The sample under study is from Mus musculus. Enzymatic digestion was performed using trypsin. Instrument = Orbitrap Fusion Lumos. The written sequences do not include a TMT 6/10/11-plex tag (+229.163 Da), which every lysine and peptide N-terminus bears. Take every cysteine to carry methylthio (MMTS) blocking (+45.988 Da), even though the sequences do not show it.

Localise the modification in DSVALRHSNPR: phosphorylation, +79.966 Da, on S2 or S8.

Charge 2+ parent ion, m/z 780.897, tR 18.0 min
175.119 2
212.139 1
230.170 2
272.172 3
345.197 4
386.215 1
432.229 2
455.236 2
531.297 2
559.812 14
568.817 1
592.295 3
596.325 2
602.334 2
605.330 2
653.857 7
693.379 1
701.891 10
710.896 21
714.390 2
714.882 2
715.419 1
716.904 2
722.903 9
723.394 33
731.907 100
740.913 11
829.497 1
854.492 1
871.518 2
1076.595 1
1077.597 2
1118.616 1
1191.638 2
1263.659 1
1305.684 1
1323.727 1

Assigned site S8: DSVALRHS(+79.97)NPR. What is seen for b3 at 531.297, b4 at 602.334 and b6 at 871.518 fits S8 and does not fit S2.

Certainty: secure, 99%
Peak annotations:
mz,ion
175.119,y1
230.170,cleaved tag
272.172,y2
345.197,b1
386.215,y3
432.229,b2
455.236,y4-H3PO4
531.297,b3
559.812,y10-H3PO4(2+)
592.295,y5-H3PO4
596.325,b9-H3PO4(2+)
602.334,b4
715.419,b5
731.907,prec-H3PO4(2+)
854.492,b6-NH3
871.518,b6
1077.597,b8-H3PO4
1118.616,y10-H3PO4
1191.638,b9-H3PO4